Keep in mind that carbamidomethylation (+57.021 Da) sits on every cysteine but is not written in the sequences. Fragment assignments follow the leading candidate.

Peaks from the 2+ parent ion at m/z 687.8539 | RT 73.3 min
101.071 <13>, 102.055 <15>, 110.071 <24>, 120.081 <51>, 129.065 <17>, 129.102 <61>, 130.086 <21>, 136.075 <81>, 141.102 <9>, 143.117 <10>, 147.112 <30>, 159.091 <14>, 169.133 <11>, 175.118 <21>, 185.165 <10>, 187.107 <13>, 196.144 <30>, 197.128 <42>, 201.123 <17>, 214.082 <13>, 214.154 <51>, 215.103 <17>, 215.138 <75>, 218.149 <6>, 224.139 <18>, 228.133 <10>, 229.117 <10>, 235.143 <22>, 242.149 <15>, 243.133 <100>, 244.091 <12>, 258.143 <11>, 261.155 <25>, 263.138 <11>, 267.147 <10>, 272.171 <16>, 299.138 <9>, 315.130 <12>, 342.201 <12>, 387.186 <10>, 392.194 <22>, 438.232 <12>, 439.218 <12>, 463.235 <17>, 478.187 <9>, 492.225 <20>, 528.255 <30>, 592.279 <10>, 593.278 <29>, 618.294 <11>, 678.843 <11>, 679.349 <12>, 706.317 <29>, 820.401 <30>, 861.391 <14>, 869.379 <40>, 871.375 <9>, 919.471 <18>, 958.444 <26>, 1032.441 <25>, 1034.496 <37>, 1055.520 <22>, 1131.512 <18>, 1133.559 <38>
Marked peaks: 101.071: a1; 102.055: E immonium; 129.102: y1-H2O; 130.086: y1-NH3; 147.112: y1; 214.154: a2; 224.139: b2-H2O; 242.149: b2; 258.143: y2-H2O; 387.186: y3-H2O; 438.232: b4-H2O; 439.218: b4-NH3; 492.225: y4; 593.278: y5; 679.349: prec-NH3²⁺; 820.401: y7; 919.471: y8; 1034.496: y9; 1133.559: y10
Top candidate: QIVDVNLTSEEK - highly likely
PTMs: none; Molecular formula: C58H99N15O23; Calculated monoisotopic mass: 1373.7038 Da; Share of listed intensity explained: 31%; Bond coverage: 7 of 11; From protein: Transmembrane 9 superfamily member (MEDL_48624, A0A8S3TRA1); Protein's organism: Mytilus edulis; Neutral mass: 1373.693 Da

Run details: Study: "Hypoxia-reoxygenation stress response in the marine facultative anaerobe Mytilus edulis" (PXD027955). This sample is of Mytilus edulis origin. Sample details: material: digestive gland mitochondria; extract: phosphoprotein enrichment; treatment: normoxic control. Peptides were produced with trypsin as the protease. Source instrument: Q Exactive.